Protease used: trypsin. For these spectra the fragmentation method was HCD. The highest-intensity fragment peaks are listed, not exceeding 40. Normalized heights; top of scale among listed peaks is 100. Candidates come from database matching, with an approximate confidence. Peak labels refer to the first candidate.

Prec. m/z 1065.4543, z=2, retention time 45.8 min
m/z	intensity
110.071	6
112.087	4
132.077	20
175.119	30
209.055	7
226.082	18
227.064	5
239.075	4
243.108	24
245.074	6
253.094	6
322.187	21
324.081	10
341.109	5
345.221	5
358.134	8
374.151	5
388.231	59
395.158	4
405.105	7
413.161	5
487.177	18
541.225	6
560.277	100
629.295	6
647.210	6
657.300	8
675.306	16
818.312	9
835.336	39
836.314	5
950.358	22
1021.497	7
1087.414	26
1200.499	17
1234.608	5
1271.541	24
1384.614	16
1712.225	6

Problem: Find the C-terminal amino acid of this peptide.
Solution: The residue is arginine (R).

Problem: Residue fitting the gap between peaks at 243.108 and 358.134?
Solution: Difference 115.026, in line with aspartate (D) (residue mass 115.027).

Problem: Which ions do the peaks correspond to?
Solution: y1+ at 175.119, y3+ at 388.231, y5+ at 560.277, y6+ at 675.306, y7+ at 835.336, y8+ at 950.358, y9+ at 1087.414, y10+ at 1200.499, y11+ at 1271.541, y12+ at 1384.614, b2+ at 243.108, b3+ at 358.134, b4+ at 487.177, b5+ at 647.210, y6-H2O+ at 657.300, y7-NH3+ at 818.312, b2-NH3+ at 226.082, b3-NH3+ at 341.109, int(DE-H2O) at 227.064, int(DE) at 245.074, int(HD) at 253.094, int(ALH) at 322.187, int(DEC(cam)) at 405.105, imm. H at 110.071, imm. R-NH3 at 112.087

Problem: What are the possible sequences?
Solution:
1. NQDEC(cam)VIALHDC(cam)N(deam)GDVNR (prob. 99%)